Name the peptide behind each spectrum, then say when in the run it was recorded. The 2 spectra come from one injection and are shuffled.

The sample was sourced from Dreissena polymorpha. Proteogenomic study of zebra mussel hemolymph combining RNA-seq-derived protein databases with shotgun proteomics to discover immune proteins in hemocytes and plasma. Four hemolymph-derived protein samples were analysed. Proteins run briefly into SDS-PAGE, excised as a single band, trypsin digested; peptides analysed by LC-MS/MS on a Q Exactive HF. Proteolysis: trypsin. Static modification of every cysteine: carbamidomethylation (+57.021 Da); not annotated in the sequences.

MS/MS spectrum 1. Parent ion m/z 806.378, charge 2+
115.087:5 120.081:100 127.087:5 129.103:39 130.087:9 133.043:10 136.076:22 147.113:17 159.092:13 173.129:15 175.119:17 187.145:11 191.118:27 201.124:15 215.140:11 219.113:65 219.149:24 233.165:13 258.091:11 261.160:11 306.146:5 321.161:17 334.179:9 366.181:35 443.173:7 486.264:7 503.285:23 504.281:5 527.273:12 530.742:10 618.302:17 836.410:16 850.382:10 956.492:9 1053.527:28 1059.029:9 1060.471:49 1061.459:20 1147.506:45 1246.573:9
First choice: FAFVSPCNAN(+0.98)QEVK (95%)
Annotated peaks: 147.113: y(1), 503.285: y(4), 618.302: y(5), 1060.471: y(9), 530.742: y(9)(2+), 1147.506: y(10), 1246.573: y(11), 219.113: b(2), 366.181: b(3), 129.103: y(1)-H2O, 130.087: y(1)-NH3, 191.118: a(2), 258.091: int(PC), 334.179: int(FVS), 443.173: int(PCNA), 120.081: imm(F), 133.043: imm(C(cam))
Eluted at 57.4 min

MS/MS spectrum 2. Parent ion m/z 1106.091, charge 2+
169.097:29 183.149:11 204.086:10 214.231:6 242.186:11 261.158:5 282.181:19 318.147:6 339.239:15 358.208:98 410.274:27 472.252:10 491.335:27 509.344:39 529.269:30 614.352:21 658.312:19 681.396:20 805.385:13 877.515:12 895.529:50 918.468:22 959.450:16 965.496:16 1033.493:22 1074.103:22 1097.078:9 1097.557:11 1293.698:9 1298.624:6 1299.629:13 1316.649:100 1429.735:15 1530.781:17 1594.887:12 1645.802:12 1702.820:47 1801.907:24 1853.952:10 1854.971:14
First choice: APIKVGDTLPSVDLFEGNPGGK (99%)
Annotated peaks: 261.158: y(3), 358.208: y(4), 472.252: y(5), 529.269: y(6), 658.312: y(7), 805.385: y(8), 918.468: y(9), 1033.493: y(10), 1316.649: y(13), 1429.735: y(14), 1530.781: y(15), 1645.802: y(16), 1702.820: y(17), 1801.907: y(18), 965.496: y(19)(2+), 169.097: b(2), 282.181: b(3), 410.274: b(4), 509.344: b(5), 681.396: b(7), 895.529: b(9), 1293.698: b(13), 1853.952: b(18), 1298.624: y(13)-H2O, 1299.629: y(13)-NH3, 491.335: b(5)-H2O, 877.515: b(9)-H2O, 1097.078: precursor-H2O(2+), 1097.557: precursor-NH3(2+), 242.186: int(IK), 339.239: int(PIK), 1854.971: b(18) iso1
Eluted at 72.0 min